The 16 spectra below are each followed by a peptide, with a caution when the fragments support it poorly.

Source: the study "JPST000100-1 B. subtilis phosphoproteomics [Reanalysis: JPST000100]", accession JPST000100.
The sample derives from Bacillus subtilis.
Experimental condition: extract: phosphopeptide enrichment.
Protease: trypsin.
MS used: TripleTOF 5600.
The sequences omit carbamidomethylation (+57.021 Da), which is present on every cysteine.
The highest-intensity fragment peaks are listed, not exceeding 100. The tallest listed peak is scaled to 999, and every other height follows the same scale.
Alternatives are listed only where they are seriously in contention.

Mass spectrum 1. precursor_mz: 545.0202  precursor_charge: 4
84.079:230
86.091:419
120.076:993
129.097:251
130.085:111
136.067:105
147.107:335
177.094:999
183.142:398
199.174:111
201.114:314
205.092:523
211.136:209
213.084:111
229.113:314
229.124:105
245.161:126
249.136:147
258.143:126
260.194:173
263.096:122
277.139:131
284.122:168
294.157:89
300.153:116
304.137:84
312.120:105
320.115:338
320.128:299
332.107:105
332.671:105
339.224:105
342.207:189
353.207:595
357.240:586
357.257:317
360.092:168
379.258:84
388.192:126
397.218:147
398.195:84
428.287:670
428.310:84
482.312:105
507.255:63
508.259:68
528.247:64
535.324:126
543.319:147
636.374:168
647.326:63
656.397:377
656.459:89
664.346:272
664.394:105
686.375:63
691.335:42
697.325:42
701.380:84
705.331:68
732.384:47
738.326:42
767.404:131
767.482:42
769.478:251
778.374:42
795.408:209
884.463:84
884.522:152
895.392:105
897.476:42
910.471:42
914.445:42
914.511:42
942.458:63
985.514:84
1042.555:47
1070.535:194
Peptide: RHIQEMFAGVIDDEFIEK (confidence 0.90)
Precursor mass error: -4.9 ppm
Bonds covered: 6 of 17
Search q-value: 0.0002
Taxon: Bacillus subtilis
Labelled peaks:
664.346 b5
84.079 imm(K-NH3)
795.408 b6
1070.535 b9
277.139 b2-NH3
258.143 y2-H2O
130.085 y1-NH3
895.392 y7
379.258 a3
398.195 b6(2+)
507.255 b8(2+)
647.326 b5-NH3
942.458 b7
778.374 b6-NH3

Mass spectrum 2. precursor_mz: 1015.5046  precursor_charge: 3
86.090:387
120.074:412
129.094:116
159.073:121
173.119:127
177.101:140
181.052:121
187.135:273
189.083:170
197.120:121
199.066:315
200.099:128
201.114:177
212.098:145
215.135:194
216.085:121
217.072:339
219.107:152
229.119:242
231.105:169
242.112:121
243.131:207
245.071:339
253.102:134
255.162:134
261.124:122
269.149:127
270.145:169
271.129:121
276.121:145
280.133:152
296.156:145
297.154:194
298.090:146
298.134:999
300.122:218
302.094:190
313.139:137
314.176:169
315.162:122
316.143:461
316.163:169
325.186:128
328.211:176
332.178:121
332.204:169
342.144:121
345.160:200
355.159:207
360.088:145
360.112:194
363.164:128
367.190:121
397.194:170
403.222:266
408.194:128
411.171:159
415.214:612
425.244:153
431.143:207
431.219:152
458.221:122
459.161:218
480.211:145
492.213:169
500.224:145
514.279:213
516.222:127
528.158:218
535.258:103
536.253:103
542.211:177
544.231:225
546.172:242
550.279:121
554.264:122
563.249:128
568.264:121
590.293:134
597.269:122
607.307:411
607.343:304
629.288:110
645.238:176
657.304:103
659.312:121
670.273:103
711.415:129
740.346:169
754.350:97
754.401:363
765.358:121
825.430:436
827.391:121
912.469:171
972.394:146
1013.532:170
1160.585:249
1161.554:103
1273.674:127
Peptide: DTVVVDEDADIELAAQSIFTSAFGFAGQK (confidence 0.90)
Precursor mass error: +8.5 ppm
Bonds covered: 7 of 28
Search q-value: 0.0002
Taxon: Bacillus subtilis
Labelled peaks:
415.214 b4
825.430 y8
754.401 y7
1160.585 y11
912.469 y9
1013.532 y10
740.346 b7-H2O
590.293 y6-NH3
1273.674 y12
315.162 y3-NH3

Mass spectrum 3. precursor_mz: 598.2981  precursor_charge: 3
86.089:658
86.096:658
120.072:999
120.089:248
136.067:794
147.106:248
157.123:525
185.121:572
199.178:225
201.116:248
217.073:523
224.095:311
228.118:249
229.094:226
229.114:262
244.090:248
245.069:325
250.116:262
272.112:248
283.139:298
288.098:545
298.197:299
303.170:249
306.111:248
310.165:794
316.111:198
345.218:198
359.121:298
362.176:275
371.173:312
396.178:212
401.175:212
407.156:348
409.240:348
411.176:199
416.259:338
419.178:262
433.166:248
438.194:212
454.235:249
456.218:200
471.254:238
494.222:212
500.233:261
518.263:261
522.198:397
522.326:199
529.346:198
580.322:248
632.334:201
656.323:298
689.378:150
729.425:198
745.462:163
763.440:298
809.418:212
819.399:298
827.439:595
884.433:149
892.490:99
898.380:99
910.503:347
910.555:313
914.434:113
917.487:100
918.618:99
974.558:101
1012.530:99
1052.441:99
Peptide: ALLDENYFGTM(ox)LVYK (confidence 0.90)
Precursor mass error: -1.6 ppm
Bonds covered: 5 of 14
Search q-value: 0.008
Taxon: Bacillus subtilis
Labelled peaks:
86.096 imm(L/I)
827.439 y7
409.240 y3
910.503 y8-CH4SO
656.323 b6
819.399 b7
809.418 y7-H2O
522.326 y4

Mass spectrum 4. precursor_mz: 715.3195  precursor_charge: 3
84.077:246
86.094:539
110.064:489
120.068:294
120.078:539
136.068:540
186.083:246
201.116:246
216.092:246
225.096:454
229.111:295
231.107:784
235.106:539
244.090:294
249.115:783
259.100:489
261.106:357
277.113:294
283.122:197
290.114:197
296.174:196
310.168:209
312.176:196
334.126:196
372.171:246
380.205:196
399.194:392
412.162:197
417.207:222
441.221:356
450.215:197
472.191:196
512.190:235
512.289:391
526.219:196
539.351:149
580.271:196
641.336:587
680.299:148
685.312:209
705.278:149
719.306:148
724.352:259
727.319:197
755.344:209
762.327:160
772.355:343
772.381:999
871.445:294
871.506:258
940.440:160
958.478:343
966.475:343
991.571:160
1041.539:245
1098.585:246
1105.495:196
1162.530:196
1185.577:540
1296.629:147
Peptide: EFIDFNESGM(ox)SVMELSHR (confidence 0.99)
Precursor mass error: +0.8 ppm
Bonds covered: 9 of 17
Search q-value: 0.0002
Taxon: Bacillus subtilis
Labelled peaks:
772.381 y6
641.336 y5
86.094 imm(L/I)
512.289 y4
958.478 y8
277.113 b2
871.445 y7
755.344 y6-NH3
312.176 y2
1105.495 y9
1162.530 y10

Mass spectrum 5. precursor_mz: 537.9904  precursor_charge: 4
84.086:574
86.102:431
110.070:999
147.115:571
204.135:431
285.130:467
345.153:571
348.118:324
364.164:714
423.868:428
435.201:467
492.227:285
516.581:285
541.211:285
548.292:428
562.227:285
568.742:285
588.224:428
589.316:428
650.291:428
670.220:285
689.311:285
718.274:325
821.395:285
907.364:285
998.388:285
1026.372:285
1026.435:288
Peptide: CSFTHHHHHFICLACGK (confidence 0.90)
Precursor mass error: -1.3 ppm
Bonds covered: 7 of 16
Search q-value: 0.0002
Taxon: Bacillus subtilis
Labelled peaks:
110.070 imm(H)
364.164 y3
147.115 y1
435.201 y4
204.135 y2
548.292 y5
821.395 y7
907.364 b7

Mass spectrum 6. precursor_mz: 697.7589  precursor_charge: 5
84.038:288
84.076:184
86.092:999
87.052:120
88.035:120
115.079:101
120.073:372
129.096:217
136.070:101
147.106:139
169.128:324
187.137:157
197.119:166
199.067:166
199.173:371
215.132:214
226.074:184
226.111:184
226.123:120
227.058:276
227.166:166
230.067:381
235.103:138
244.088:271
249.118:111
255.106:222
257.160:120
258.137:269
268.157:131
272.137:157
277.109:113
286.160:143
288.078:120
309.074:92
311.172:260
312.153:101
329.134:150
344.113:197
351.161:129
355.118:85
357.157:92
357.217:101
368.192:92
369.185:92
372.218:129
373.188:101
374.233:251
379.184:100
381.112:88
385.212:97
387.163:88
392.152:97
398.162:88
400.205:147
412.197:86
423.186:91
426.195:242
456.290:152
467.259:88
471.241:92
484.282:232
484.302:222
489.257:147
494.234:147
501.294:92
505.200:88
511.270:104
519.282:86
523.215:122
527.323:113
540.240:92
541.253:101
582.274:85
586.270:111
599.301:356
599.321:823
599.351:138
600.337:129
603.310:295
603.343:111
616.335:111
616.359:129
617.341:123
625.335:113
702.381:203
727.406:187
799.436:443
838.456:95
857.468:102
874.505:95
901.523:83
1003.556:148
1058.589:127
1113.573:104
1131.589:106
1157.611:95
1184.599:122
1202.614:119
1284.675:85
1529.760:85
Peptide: DRLVDKFEQAVNDGDQDQIATLLTPVNDNLK (confidence 0.90)
Precursor mass error: +2.9 ppm
Bonds covered: 13 of 30
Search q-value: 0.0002
Taxon: Bacillus subtilis
Labelled peaks:
599.321 b5
799.436 y7
603.310 y5
311.172 internal PVN
374.233 y3
426.195 internal PVND
484.282 b4
255.106 b2-NH3
702.381 y6
727.406 b6
272.137 b2
456.290 a4
489.257 y4
1184.599 b10-H2O
1202.614 b10
1131.589 b9
1113.573 b30(3+)
857.468 b7-NH3
357.217 a3
385.212 b3
368.192 b3-NH3
540.240 internal PVNDN
467.259 b4-NH3
1284.675 b11-NH3

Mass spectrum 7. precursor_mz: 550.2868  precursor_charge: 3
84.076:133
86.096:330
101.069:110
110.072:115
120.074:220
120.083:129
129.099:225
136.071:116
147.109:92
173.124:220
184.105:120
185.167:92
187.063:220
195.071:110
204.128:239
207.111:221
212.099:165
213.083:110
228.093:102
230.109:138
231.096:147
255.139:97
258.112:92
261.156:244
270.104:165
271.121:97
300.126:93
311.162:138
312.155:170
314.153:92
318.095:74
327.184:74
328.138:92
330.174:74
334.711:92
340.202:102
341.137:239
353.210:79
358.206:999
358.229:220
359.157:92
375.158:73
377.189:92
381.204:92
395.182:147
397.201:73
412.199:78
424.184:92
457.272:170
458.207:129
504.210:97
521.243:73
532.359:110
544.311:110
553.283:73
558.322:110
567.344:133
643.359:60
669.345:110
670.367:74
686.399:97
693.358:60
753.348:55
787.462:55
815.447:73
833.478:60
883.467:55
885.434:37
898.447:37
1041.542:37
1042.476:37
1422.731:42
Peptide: AGETVLGTSFQTVPGGK (confidence 0.90)
Precursor mass error: -5.0 ppm
Bonds covered: 6 of 16
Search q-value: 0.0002
Taxon: Bacillus subtilis
Labelled peaks:
358.206 y4
86.096 imm(L/I)
261.156 y3
457.272 y5
230.109 a3
120.083 imm(F)
558.322 y6
101.069 a2
669.345 y7-NH3
258.112 b3
359.157 b4
815.447 y8-H2O

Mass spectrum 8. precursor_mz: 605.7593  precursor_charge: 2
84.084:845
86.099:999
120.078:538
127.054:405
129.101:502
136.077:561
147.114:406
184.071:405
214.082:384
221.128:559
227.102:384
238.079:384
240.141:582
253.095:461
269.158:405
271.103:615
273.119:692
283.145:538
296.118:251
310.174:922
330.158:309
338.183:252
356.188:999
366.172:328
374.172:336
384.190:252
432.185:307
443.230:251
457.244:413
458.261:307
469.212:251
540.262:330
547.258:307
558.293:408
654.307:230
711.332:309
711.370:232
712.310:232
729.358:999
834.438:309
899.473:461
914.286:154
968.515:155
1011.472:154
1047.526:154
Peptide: S(ph)GSGIGNTFYK (confidence 0.90); or SGS(ph)GIGNTFYK (confidence 0.10)
Precursor mass error: -2.2 ppm
Bonds covered: 6 of 10
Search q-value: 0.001
Taxon: Bacillus subtilis
Labelled peaks, taking the likeliest candidate:
86.099 imm(L/I)
729.358 y6
310.174 y2
273.119 internal GNT
271.103 b4-H3PO4
136.077 imm(Y)
120.078 imm(F)
129.101 y1-H2O
899.473 y8
457.244 y3
558.293 y4
147.114 y1
214.082 b3-H3PO4
711.332 y6-H2O
384.190 b5-H3PO4

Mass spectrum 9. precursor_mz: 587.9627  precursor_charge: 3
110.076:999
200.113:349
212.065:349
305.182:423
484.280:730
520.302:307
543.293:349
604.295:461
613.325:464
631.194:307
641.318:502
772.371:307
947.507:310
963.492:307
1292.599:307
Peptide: FRAHEHSVENLHASK (confidence 0.60)
Labelled peaks:
641.318 b5
613.325 a5
604.295 b10(2+)
305.182 y3

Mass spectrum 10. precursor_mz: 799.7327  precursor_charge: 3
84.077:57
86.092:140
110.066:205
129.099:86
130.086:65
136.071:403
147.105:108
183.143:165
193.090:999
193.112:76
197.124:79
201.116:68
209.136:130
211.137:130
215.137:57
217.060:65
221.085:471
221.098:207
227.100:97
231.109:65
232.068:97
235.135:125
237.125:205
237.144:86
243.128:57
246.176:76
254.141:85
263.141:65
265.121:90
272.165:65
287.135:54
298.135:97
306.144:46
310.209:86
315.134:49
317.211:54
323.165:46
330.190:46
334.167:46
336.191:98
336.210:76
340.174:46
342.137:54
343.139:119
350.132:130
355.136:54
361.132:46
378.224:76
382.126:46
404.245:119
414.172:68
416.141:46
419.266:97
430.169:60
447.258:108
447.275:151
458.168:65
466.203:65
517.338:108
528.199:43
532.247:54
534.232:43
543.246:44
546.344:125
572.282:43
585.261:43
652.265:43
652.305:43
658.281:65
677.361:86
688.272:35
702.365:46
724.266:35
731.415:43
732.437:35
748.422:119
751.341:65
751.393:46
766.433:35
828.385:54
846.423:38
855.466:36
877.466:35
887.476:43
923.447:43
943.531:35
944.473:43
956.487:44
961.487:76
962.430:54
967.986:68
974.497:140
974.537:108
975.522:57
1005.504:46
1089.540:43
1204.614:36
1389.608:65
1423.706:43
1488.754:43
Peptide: GYEIPIVHVNADDPEACLSAVK (confidence 0.90)
Precursor mass error: +3.4 ppm
Bonds covered: 8 of 21
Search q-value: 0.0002
Taxon: Bacillus subtilis
Labelled peaks:
974.497 y9
350.132 b3
404.245 y4
517.338 y5
677.361 y6
967.986 y18(2+)
130.086 y1-NH3
1389.608 y13
956.487 y9-H2O
1089.540 y10
1423.706 b13

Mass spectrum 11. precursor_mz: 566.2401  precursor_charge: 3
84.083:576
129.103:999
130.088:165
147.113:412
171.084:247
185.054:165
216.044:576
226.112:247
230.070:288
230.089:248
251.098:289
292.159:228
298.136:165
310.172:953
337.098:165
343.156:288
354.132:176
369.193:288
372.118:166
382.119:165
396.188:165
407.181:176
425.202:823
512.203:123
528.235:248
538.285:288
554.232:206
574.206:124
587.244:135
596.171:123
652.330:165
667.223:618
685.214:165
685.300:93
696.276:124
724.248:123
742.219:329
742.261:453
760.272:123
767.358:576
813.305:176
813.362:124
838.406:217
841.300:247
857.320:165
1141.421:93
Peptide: ESDKY(ph)GVADNIDYK (confidence 0.65); or ES(ph)DKYGVADNIDYK (confidence 0.35)
Taxon: Bacillus subtilis
Labelled peaks, taking the likeliest candidate:
129.103 y1-H2O
310.172 y2
425.202 y3
216.044 imm(Y(ph))
767.358 y6
147.113 y1
538.285 y4
372.118 b6-NH3(2+)
652.330 y5
130.088 y1-NH3
685.214 b5-H2O
1141.421 b10-H2O

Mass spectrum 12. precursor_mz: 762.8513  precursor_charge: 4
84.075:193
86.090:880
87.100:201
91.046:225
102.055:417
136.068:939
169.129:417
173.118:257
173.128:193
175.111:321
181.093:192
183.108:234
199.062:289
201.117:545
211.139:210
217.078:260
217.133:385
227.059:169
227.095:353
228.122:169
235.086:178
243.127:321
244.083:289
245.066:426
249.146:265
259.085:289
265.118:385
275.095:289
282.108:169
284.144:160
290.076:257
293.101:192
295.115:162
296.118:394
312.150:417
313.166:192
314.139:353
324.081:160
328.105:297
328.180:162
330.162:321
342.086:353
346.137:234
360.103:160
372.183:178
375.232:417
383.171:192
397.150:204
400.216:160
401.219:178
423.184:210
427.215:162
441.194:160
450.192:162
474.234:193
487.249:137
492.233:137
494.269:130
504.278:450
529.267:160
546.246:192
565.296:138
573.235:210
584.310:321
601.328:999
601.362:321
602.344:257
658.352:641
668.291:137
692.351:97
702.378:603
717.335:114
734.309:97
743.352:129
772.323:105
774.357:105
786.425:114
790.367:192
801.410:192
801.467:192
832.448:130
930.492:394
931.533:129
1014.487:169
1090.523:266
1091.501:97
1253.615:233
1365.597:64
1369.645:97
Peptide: IMSLEESLEYLNEDEYCEVTPESIR (confidence 0.90)
Precursor mass error: +4.4 ppm
Bonds covered: 8 of 24
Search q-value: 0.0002
Taxon: Bacillus subtilis
Labelled peaks:
601.328 y5
702.378 y6
504.278 y4
102.055 imm(E)
375.232 y3
930.492 y8
217.133 a2
584.310 y5-NH3
1090.523 y9
790.367 b7
401.219 y7(2+)
1014.487 b9-H2O
487.249 y4-NH3
1365.597 y11-NH3

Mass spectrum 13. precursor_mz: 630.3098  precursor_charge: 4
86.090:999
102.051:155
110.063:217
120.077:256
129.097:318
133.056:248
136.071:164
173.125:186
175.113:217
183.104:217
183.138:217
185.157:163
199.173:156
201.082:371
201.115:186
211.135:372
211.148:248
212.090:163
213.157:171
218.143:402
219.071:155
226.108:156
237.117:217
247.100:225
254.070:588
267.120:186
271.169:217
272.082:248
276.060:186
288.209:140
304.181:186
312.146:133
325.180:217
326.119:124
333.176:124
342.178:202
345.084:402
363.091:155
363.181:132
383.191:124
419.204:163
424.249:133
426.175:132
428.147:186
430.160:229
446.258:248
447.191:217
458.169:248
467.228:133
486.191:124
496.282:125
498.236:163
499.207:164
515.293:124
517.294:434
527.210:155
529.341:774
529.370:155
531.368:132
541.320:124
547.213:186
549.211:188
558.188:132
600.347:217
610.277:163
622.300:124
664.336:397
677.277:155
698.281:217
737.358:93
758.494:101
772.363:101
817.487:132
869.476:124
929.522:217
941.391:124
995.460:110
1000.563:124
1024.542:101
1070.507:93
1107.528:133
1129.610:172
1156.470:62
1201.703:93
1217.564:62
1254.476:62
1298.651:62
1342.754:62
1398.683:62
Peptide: DCSIAEINPLVVTGDGNVM(ox)ALDAK (confidence 0.90)
Precursor mass error: +0.4 ppm
Bonds covered: 7 of 23
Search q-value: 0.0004
Taxon: Bacillus subtilis
Labelled peaks:
517.294 y5
345.084 b3-H2O
664.336 y6
446.258 y4
458.169 b4-H2O
547.213 b5
276.060 b2
363.091 b3
333.176 y3

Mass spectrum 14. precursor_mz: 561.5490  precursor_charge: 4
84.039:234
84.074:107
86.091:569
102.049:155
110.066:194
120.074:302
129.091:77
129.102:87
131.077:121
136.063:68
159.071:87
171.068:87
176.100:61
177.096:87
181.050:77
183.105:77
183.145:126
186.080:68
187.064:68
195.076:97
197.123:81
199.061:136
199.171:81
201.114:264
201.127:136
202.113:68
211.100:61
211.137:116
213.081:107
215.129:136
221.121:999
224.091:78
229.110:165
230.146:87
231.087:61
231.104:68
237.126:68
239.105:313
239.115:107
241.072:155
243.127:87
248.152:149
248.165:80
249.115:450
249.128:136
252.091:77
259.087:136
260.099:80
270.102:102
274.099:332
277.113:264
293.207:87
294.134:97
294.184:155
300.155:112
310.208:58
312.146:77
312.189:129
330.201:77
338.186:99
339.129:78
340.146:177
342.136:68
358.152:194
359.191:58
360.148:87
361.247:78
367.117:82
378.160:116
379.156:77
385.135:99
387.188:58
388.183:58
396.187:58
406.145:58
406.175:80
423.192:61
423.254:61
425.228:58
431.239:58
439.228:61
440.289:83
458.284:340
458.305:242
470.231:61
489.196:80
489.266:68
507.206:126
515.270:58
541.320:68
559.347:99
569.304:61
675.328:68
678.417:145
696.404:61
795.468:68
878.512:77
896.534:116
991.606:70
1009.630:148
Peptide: TFEEVLESADIITVHTPLTK (confidence 0.90)
Precursor mass error: -2.8 ppm
Bonds covered: 9 of 19
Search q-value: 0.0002
Taxon: Bacillus subtilis
Labelled peaks:
458.305 y4
507.206 b4
378.160 b3
896.534 y8
559.347 y5
129.102 y1-H2O
230.146 y2-H2O
360.148 b3-H2O
440.289 y4-H2O
248.165 y2
489.196 b4-H2O
361.247 y3
878.512 y8-H2O
991.606 y9-H2O
795.468 y7
696.404 y6

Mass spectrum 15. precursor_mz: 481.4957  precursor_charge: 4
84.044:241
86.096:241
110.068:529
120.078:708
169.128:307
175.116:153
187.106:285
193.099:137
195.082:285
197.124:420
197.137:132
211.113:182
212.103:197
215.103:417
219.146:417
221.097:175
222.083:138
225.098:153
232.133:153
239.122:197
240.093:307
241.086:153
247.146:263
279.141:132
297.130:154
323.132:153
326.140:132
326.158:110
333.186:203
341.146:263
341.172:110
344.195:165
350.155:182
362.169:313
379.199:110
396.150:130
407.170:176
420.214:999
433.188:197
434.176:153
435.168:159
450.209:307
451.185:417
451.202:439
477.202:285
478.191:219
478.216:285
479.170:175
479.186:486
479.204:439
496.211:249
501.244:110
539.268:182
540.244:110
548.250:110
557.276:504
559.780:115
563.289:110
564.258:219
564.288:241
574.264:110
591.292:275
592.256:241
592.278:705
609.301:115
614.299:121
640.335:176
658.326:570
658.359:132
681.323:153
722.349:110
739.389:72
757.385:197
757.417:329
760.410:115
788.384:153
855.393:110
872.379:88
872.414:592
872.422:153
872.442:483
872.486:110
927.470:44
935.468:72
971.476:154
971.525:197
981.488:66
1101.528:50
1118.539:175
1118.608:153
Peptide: QETHLPVFVDVTHSTGR (confidence 0.99)
Precursor mass error: -5.7 ppm
Bonds covered: 11 of 16
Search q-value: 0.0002
Taxon: Bacillus subtilis
Labelled peaks:
420.214 y4
120.078 imm(F)
592.278 b5-NH3
658.326 y6
110.068 imm(H)
557.276 y5
479.186 b4-NH3
362.169 internal FVD
240.093 b2-H2O
591.292 b5-H2O
341.146 b3-H2O
496.211 b4
84.044 imm(E-H2O)
86.096 imm(L/I)
333.186 y3
757.385 y7
539.268 y5-H2O
1118.539 y10
344.195 internal PVF
971.476 y9
175.116 y1
241.086 b2-NH3
788.384 b7-NH3
872.422 y8
279.141 y5(2+)
559.780 y10(2+)
609.301 b5
379.199 y7(2+)
540.244 y5-NH3
855.393 y8-NH3
935.468 b8-NH3
739.389 y7-H2O
1101.528 y10-NH3

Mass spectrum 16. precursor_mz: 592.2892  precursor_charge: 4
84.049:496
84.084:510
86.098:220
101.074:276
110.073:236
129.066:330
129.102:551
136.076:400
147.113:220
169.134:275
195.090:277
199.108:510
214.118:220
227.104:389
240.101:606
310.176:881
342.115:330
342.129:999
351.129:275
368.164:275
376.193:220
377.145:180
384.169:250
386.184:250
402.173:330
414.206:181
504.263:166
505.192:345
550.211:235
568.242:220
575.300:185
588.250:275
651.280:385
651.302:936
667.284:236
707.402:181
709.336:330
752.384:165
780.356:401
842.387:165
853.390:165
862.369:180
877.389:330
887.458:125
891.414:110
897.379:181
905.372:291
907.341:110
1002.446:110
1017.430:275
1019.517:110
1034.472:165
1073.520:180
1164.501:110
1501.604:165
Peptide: EQQAGHTYHIKPVPEPEDYK (confidence 0.90)
Precursor mass error: -2.6 ppm
Bonds covered: 7 of 19
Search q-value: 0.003
Taxon: Bacillus subtilis
Labelled peaks:
342.129 internal PED
651.302 y5
310.176 y2
240.101 b2-H2O
129.102 y1-H2O
780.356 y6
136.076 imm(Y)
651.280 b6
505.192 internal PEDY
877.389 y7
110.073 imm(H)
86.098 imm(L/I)
147.113 y1
897.379 b8-H2O
1073.520 y9